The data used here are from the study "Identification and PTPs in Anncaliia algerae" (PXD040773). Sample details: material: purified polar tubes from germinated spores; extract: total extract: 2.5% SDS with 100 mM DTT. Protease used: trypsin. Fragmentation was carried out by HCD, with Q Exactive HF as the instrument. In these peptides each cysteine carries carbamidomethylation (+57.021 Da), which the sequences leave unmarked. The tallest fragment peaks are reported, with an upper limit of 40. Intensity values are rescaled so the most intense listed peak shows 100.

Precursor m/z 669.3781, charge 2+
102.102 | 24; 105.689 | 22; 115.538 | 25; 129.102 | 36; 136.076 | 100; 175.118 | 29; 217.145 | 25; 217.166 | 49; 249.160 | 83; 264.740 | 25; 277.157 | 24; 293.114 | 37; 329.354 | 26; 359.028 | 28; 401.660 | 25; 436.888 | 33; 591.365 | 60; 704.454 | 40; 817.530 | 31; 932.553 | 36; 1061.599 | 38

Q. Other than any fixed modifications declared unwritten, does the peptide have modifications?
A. No, none.

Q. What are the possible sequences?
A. LYEDIIGIFVR
Probability: 99%

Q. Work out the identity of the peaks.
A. y1 at 175.118, y5 at 591.365, y6 at 704.454, y7 at 817.530, y8 at 932.553, y9 at 1061.599, b2 at 277.157, a2 at 249.160, internal YE at 293.114, imm(Y) at 136.076

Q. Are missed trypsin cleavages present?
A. No site was missed.

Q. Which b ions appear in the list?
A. b2.